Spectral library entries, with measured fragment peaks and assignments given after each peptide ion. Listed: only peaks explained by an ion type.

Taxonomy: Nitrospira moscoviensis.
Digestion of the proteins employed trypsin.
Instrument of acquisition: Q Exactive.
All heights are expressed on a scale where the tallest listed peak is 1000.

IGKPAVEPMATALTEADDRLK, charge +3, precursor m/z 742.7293
268.164,742 <int PAV>
299.206,125 <b3>
300.136,145 <int PMA>
396.732,167 <b8++>
397.204,650 <int PAVE>
416.294,502 <y3>
474.240,187 <y8++>
531.322,651 <y4>
566.364,140 <b6>
585.306,151 <int PMATAL>
646.349,147 <y5>
695.404,254 <b7>
717.386,544 <y6>
766.388,599 <y14++>
846.433,685 <y7>
947.473,1000 <y8>
964.489,263 <y18++>
1060.561,503 <y9>
1131.592,527 <y10>
1232.631,307 <y11>
1303.688,157 <y12>
1531.769,653 <y14>
1660.815,111 <y15>
Match probability: 99%

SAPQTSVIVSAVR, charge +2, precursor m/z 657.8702
175.118,480 <y1>
327.164,293 <int PQT>
432.251,213 <y4>
531.319,327 <y5>
569.824,211 <y11-H2O++>
570.325,334 <y11-NH3++>
578.836,173 <y11++>
579.335,182 <y11++ isotope>
644.401,431 <y6>
743.469,197 <y7>
830.500,414 <y8>
931.552,1000 <y9>
1059.597,212 <y10>
Match probability: 99%